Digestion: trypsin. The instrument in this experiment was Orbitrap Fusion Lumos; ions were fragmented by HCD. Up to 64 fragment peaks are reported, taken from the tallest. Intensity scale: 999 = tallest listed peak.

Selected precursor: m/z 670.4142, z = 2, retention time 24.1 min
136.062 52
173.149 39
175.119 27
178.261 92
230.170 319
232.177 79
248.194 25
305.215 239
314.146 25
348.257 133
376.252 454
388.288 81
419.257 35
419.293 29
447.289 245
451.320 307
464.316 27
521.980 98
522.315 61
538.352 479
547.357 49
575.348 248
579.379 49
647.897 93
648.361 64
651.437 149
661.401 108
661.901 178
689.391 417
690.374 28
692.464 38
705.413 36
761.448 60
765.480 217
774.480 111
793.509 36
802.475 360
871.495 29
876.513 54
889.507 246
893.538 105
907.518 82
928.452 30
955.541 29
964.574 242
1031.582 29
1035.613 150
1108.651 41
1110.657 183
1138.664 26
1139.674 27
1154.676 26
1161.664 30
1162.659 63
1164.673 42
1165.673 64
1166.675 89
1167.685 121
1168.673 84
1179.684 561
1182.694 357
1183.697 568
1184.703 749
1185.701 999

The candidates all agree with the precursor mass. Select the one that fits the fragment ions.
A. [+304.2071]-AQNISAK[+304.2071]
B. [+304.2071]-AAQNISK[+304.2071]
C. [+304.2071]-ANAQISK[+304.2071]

[+304.2071]-AAQNISK[+304.2071], option B.

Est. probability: 99%
Annotated peaks: 305.215 [whole tag] | 314.146 [int(AQN)] | 348.257 [a1] | 376.252 [b1] | 419.293 [a2] | 447.289 [b2] | 451.320 [y1] | 538.352 [y2] | 547.357 [a3] | 575.348 [b3] | 651.437 [y3] | 661.901 [parent-NH3++] | 689.391 [b4] | 765.480 [y4] | 774.480 [a5] | 802.475 [b5] | 871.495 [b6-H2O] | 876.513 [y5-NH3] | 889.507 [b6] | 893.538 [y5] | 964.574 [y6]